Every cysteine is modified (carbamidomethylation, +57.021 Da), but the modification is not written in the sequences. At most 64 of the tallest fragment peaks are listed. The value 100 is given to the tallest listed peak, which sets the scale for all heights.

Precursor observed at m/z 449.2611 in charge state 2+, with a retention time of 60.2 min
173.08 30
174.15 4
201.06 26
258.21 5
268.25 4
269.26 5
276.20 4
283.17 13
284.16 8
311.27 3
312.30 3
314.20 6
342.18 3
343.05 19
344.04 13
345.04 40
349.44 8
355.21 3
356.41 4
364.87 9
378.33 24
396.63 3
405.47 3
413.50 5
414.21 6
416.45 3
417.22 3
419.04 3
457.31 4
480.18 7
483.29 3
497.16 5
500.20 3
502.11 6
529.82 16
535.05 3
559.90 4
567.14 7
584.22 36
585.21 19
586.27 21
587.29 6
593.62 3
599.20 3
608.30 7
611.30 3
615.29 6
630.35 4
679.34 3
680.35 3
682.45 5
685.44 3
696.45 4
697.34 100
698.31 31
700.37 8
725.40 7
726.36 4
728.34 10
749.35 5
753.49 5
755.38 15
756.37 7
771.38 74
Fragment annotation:
| m/z | ion |
|---|---|
| 268.25 | y2 |
| 584.22 | y5 |
| 697.34 | y6 |
| 349.44 | y6^2 |
| 201.06 | b2 |
| 314.20 | b3 |
| 630.35 | b6 |
| 480.18 | y4-NH3 |
| 679.34 | y6-H2O |
| 680.35 | y6-NH3 |
| 725.40 | b7-H2O |
| 173.08 | a2 |
| 698.31 | y6 13C |
Peptide call: SLLSNDLK[+8.0142] (99%)
Mods: a heavy SILAC label on K8 | Calculated mass: 896.5058 Da | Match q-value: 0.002

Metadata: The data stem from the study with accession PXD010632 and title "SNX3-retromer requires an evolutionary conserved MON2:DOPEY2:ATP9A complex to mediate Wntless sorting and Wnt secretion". The sample derives from Homo sapiens. Sample details: strain: RPE-1; material: cell lysate; extract: GFP nanotrap immunoprecipitation; silac channels: GFP (light), GFP-SNX3 (medium), GFP-SNX12 (heavy). Proteolysis was carried out with trypsin. How were the spectra acquired? On LTQ Orbitrap Velos, using CID. Low-resolution MS/MS; allow 0.5 m/z on fragment masses.